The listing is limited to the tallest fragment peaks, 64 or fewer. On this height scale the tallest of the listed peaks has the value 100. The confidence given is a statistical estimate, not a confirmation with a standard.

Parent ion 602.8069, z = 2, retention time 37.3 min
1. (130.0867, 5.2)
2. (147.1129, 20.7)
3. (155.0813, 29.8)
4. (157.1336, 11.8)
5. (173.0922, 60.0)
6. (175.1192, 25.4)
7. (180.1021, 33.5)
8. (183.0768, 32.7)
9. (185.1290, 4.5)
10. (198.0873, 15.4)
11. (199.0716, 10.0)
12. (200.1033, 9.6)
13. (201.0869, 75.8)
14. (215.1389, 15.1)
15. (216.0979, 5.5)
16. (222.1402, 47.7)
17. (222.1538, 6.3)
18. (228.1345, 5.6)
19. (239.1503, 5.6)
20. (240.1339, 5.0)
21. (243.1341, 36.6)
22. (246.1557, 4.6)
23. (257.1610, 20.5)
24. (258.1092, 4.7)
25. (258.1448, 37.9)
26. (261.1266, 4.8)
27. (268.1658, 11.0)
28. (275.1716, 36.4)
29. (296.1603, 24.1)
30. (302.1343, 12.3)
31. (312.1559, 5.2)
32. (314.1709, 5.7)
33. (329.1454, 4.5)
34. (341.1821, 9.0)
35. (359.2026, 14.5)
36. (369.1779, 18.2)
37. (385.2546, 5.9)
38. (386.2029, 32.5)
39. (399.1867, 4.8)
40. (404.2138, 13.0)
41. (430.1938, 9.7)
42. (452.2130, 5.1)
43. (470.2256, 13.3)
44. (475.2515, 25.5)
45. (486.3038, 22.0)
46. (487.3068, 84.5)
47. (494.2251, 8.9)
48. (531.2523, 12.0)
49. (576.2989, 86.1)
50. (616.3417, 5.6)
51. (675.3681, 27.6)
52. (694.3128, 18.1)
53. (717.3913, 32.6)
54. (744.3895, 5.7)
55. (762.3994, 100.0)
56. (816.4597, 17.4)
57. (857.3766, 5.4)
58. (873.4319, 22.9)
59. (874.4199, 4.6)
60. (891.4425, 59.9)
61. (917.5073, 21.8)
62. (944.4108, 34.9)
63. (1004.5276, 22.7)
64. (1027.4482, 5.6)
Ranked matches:
1. EALESVTAEQK (prob. 99%)
Modified residues: none; Elemental formula: C50H85N13O21; Precursor error: +0.8 ppm; Cleavages seen: 9 of 10; Protein: Transmembrane emp24 domain-containing protein A (KK1_007675, A0A151U6Q8); Position in protein: 145-155; Organism: Cajanus cajan; Observed mass: 1203.599 Da
Annotation:
1. (130.0867, 5.2) y1-NH3
2. (147.1129, 20.7) y1
3. (155.0813, 29.8) unassigned
4. (157.1336, 11.8) int. AL-CO
5. (173.0922, 60.0) a2
6. (175.1192, 25.4) unassigned
7. (180.1021, 33.5) unassigned
8. (183.0768, 32.7) b2-H2O
9. (185.1290, 4.5) int. AL
10. (198.0873, 15.4) unassigned
11. (199.0716, 10.0) unassigned
12. (200.1033, 9.6) unassigned
13. (201.0869, 75.8) b2
14. (215.1389, 15.1) int. LE-CO
15. (216.0979, 5.5) unassigned
16. (222.1402, 47.7) unassigned
17. (222.1538, 6.3) unassigned
18. (228.1345, 5.6) unassigned
19. (239.1503, 5.6) unassigned
20. (240.1339, 5.0) unassigned
21. (243.1341, 36.6) int. LE
22. (246.1557, 4.6) unassigned
23. (257.1610, 20.5) y2-H2O
24. (258.1092, 4.7) int. EQ
25. (258.1448, 37.9) y2-NH3
26. (261.1266, 4.8) unassigned
27. (268.1658, 11.0) unassigned
28. (275.1716, 36.4) y2
29. (296.1603, 24.1) b3-H2O
30. (302.1343, 12.3) int. TAE
31. (312.1559, 5.2) unassigned
32. (314.1709, 5.7) b3
33. (329.1454, 4.5) int. AEQ
34. (341.1821, 9.0) unassigned
35. (359.2026, 14.5) unassigned
36. (369.1779, 18.2) unassigned
37. (385.2546, 5.9) unassigned
38. (386.2029, 32.5) y3-H2O
39. (399.1867, 4.8) unassigned
40. (404.2138, 13.0) y3
41. (430.1938, 9.7) int. TAEQ
42. (452.2130, 5.1) unassigned
43. (470.2256, 13.3) unassigned
44. (475.2515, 25.5) y4
45. (486.3038, 22.0) unassigned
46. (487.3068, 84.5) unassigned
47. (494.2251, 8.9) unassigned
48. (531.2523, 12.0) unassigned
49. (576.2989, 86.1) y5
50. (616.3417, 5.6) unassigned
51. (675.3681, 27.6) y6
52. (694.3128, 18.1) unassigned
53. (717.3913, 32.6) unassigned
54. (744.3895, 5.7) y7-H2O
55. (762.3994, 100.0) y7
56. (816.4597, 17.4) unassigned
57. (857.3766, 5.4) unassigned
58. (873.4319, 22.9) y8-H2O
59. (874.4199, 4.6) y8-NH3
60. (891.4425, 59.9) y8
61. (917.5073, 21.8) unassigned
62. (944.4108, 34.9) unassigned
63. (1004.5276, 22.7) y9
64. (1027.4482, 5.6) unassigned

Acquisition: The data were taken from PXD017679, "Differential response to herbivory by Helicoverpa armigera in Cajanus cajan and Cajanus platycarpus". Species of origin: Cajanus cajan. Sample details: material: leaf. Enzymatic digestion was performed using trypsin. The data come from Q Exactive HF.